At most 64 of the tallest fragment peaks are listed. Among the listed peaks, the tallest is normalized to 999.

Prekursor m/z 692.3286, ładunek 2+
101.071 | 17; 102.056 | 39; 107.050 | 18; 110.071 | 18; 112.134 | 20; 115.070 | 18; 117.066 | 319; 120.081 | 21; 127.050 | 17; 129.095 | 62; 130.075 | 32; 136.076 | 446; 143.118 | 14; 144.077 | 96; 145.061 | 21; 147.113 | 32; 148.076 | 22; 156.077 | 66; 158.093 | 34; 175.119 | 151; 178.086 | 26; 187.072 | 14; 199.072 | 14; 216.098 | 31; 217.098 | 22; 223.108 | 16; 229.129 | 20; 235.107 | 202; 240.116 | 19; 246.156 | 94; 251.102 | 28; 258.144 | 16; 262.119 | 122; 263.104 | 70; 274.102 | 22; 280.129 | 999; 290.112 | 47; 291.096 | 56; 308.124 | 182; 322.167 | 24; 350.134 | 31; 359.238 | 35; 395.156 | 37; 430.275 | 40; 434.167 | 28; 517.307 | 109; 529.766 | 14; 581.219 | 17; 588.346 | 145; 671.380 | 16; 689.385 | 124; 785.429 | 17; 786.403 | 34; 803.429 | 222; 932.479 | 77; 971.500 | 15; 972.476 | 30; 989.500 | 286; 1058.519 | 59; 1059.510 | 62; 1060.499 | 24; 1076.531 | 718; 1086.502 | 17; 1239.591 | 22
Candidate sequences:
1. [Carbamidomethyl]-SYSGENTASAIAR - 75%
Labelled peaks:
175.119 y(1)
246.156 y(2)
359.238 y(3)
430.275 y(4)
517.307 y(5)
588.346 y(6)
689.385 y(7)
803.429 y(8)
932.479 y(9)
989.500 y(10)
1076.531 y(11)
1239.591 y(12)
145.061 b(1)
308.124 b(2)
395.156 b(3)
581.219 b(5)
158.093 y(1)-NH3
229.129 y(2)-NH3
671.380 y(7)-H2O
785.429 y(8)-H2O
786.403 y(8)-NH3
971.500 y(10)-H2O
972.476 y(10)-NH3
1058.519 y(11)-H2O
1059.510 y(11)-NH3
529.766 y(11)-H2O++
290.112 b(2)-H2O
434.167 b(4)-H2O
117.066 a(1)
280.129 a(2)
187.072 internal GE
216.098 internal NT
223.108 internal YS-CO
251.102 internal YS
274.102 internal SGE
102.056 immonium E
136.076 immonium Y

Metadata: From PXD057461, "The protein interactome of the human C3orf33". The sample was sourced from Homo sapiens. Recorded for this sample: strain: U2OS; material: cells; genotype: stable expression of 3xFlag-tagged C3orf33; treatment: anti-Flag affinity purification; medium: DMEM high glucose with 10% FBS; extract: anti-Flag bead eluate (3xFlag peptide competition). Digest: trypsin. Note that the instrument was Q Exactive.